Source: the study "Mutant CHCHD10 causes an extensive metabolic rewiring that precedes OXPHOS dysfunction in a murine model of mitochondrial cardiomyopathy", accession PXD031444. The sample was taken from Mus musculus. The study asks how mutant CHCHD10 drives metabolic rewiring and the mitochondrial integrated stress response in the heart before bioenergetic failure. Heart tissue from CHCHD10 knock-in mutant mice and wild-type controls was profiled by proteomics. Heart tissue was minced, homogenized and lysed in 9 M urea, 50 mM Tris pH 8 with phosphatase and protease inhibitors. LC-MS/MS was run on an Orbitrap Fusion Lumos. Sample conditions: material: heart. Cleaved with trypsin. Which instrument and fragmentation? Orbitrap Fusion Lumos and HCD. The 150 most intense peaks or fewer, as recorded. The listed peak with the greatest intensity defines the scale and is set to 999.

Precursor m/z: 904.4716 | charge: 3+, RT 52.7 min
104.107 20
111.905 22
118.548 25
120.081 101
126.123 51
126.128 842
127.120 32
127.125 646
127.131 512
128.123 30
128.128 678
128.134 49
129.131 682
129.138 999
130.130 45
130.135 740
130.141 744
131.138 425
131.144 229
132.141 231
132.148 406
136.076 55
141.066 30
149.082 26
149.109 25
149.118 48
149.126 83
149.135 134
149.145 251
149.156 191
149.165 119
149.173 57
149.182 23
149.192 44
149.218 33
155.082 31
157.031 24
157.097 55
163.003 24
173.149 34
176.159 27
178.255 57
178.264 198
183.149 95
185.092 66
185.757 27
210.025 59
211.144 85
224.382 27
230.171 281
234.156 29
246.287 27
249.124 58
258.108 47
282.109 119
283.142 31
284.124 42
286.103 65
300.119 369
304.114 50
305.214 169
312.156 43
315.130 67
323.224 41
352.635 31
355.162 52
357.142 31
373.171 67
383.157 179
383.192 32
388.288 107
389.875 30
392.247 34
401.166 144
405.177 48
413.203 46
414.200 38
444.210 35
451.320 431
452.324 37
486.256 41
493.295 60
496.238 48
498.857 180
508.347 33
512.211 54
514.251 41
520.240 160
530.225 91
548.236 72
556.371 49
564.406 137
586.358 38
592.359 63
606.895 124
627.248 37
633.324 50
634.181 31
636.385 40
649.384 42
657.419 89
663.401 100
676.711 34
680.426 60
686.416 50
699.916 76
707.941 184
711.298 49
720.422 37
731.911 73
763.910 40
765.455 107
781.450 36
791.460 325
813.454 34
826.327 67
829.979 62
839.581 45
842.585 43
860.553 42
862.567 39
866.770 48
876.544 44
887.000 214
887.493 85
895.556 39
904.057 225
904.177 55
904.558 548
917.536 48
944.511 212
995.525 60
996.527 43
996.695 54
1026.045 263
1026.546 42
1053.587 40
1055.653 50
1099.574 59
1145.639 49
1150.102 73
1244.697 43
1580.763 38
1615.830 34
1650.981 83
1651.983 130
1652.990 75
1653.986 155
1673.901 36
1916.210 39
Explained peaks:
120.081  imm(F)
126.123  reporter ion
126.128  reporter ion
127.120  reporter ion
127.125  reporter ion
127.131  reporter ion
128.123  reporter ion
128.128  reporter ion
128.134  reporter ion
129.131  reporter ion
129.138  reporter ion
130.130  reporter ion
130.135  reporter ion
130.141  reporter ion
131.138  reporter ion
131.144  reporter ion
132.141  reporter ion
132.148  reporter ion
136.076  imm(Y)
183.149  a2
211.144  b2
282.109  internal PSD-H2O
286.103  internal SDT-H2O
300.119  internal PSD
304.114  internal SDT
305.214  tag ion
401.166  internal PSDT
413.203  b4
451.320  y1
452.324  y1 isotope
486.256  a5
496.238  b5-H2O
498.857  y3(2+)
514.251  b5
548.236  internal PSDTF
556.371  y4(2+)
564.406  y2
606.895  y5(2+)
649.384  internal TDK[+304.2071]
657.419  y6(2+)
707.941  y7(2+)
711.298  internal PSDTFY
765.455  y8(2+)
829.979  y9(2+)
866.770  y17(3+)
887.000  y10(2+)
944.511  y11(2+)
1026.045  y12(2+)
1026.546  y12(2+) isotope
1099.574  y13(2+)
1150.102  y14(2+)
Possible sequences:
#1 IPSDTFYDNEDTTTDK[+304.2071]LK[+304.2071] (0.99)
Elemental formula: C107[13C]14H189N23[15N]4O42; Theoretical neutral mass: 2710.3835 Da; Error: +3.5 ppm; Intensity explained: 62%; Measured neutral mass: 2710.393 Da